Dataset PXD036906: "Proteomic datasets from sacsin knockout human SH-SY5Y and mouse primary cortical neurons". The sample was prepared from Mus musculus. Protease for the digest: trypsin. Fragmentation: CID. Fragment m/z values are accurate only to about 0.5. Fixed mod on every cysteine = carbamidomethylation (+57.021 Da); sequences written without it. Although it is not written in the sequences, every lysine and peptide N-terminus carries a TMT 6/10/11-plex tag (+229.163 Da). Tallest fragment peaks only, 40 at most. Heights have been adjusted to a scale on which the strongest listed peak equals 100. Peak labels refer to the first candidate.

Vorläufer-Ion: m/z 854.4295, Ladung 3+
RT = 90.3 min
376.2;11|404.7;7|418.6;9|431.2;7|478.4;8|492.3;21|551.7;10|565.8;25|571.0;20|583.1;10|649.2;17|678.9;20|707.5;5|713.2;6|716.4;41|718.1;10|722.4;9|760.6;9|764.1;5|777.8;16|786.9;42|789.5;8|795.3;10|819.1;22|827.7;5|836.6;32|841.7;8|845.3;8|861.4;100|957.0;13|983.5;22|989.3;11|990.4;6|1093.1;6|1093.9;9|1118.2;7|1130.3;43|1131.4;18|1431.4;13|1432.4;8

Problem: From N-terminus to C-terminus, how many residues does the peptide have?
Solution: A total of 18 residues.

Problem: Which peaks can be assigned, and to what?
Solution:
376.2 y1 +K
649.2 y3 +CL
764.1 y4 +D
861.4 y5 +P
431.2 y5(2+)
989.3 y6 +Q
1118.2 y7 +E
1431.4 y10 +PES
716.4 y10(2+)
789.5 y11(2+) +F
583.1 b3 +SEH
836.6 b6 +GPV
418.6 b6(2+)
983.5 b7 +F
492.3 b7(2+)
1130.3 b8 +F
565.8 b8(2+)
678.9 b10(2+) +PE
722.4 b11(2+) +S
786.9 b12(2+) +E
957.0 b15(2+) +QPD
1093.9 b17(2+) +CL
713.2 b11-H2O(2+)
777.8 b12-H2O(2+)
841.7 b13-H2O(2+)
990.4 y6 M+1
1131.4 b8 M+1
1432.4 y10 M+1

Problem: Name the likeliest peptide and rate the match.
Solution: SEHGPVFFPESEQPDCLK
Est. probability: 0.99
Alternatives: n/a

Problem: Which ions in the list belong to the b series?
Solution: b3, b6, b7, b8, b10, b11, b12, b15 and b17.

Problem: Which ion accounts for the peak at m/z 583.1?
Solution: At m/z 583.1 the ion is b3, which denotes the first 3 residues (SEH), charge 1+.

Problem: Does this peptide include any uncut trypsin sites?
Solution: Count: 0.